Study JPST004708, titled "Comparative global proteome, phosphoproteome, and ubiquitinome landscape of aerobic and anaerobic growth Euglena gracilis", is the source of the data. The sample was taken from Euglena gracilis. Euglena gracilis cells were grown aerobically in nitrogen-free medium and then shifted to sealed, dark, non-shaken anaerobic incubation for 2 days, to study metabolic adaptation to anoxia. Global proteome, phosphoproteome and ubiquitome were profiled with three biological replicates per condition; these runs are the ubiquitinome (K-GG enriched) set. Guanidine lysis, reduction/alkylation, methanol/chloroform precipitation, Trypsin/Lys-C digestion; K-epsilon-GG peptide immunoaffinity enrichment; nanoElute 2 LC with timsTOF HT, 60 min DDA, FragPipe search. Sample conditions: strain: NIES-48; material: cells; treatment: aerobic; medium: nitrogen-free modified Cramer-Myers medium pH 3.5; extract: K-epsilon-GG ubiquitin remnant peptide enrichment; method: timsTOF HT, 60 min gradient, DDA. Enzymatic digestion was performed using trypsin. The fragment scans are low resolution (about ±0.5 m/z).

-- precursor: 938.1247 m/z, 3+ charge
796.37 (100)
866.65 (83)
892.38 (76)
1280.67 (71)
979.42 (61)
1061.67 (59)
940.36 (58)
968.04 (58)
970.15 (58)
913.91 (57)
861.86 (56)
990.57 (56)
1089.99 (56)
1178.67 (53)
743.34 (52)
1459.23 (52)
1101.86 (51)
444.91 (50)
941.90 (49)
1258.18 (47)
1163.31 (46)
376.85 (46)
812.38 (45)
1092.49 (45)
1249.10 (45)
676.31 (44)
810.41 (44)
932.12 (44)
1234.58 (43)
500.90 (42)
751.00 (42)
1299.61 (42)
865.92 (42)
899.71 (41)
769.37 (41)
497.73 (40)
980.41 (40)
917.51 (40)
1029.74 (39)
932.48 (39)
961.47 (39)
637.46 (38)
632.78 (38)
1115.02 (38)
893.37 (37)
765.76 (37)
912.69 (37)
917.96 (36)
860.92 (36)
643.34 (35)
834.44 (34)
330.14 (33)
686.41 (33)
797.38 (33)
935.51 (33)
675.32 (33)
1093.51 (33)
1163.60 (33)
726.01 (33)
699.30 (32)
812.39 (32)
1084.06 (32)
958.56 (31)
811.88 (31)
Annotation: 892.38 (y8) | 979.42 (y9 +S) | 1092.49 (y10 +L) | 796.37 (b8) | 676.31 (b14^2+) | 811.88 (b17^2+ +QAA) | 860.92 (b18^2+ +V) | 917.51 (b19^2+ +L) | 961.47 (b20^2+ +S) | 1234.58 (b13-H2O) | 932.12 (prec-H2O^3+) | 797.38 (b8 M+1) | 893.37 (y8 M+1) | 980.41 (y9 M+1) | 1093.51 (y10 M+1)
Peptide: GINPDEAVAWGAAVQAAVLSGESELDDK
Confidence in the match: low, 60%
Next best: another sequence or form (low, 40%)
Observed mass: 2811.352 Da